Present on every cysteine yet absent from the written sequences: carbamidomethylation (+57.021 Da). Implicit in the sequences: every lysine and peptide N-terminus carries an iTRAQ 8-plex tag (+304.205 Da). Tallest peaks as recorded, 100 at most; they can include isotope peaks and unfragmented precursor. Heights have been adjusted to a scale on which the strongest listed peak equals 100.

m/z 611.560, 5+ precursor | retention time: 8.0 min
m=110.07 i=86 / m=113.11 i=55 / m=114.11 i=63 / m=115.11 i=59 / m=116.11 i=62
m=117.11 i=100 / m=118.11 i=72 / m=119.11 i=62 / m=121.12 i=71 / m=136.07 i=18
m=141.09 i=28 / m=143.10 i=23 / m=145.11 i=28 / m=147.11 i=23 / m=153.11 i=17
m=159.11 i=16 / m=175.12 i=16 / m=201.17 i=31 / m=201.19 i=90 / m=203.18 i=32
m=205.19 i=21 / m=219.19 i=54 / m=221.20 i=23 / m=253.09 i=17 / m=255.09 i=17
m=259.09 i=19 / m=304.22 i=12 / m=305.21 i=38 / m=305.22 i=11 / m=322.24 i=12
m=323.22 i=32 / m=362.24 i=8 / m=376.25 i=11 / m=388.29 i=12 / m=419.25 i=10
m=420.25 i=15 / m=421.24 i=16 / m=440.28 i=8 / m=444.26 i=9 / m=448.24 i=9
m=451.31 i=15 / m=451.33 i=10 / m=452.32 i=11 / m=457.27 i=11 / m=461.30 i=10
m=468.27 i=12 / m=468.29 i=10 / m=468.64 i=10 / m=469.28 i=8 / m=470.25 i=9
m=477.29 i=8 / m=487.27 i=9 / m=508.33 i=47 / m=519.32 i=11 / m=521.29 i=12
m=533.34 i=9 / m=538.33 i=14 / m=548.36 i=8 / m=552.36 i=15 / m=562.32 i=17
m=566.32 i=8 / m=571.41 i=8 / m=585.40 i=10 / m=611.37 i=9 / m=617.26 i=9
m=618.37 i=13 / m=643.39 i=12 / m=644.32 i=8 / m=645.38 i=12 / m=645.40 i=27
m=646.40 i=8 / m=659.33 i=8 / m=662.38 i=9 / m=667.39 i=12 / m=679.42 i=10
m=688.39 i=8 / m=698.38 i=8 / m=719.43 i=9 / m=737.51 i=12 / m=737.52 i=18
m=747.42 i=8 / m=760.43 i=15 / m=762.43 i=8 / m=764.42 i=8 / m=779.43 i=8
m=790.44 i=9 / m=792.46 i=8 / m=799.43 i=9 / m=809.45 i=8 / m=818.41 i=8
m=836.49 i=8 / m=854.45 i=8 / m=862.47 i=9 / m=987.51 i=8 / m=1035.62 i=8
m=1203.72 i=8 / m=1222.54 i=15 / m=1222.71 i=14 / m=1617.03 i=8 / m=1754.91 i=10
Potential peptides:
1. KKPHVNIGTIGHVDHGK (98%)
Modifications: only the fixed ones
Molecular formula: C109[13C]28H229N39[15N]4O34
Bond coverage: 8 of 16
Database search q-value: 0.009
Order not shown by the fragments: P3-H4, V5-N6, I7-V13
Peak annotations:
immonium H	110.07
reporter ion	113.11
reporter ion	114.11
reporter ion	115.11
reporter ion	116.11
reporter ion	117.11
reporter ion	118.11
reporter ion	119.11
reporter ion	121.12
y5-H2O²⁺	421.24
y1	451.31
b4³⁺	468.64
y2	508.33
b2²⁺	585.40
y3	645.40
y3+i	646.40
b1	737.51
y4	760.43
b6	1617.03

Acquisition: The sample is from Arachis hypogaea. Sample details: run type: fraction series; material: shell; extract: high-pH reversed-phase peptide fraction; itraq channels: mixed treatment conditions. Cleaved with trypsin. Instrument | TripleTOF 5600.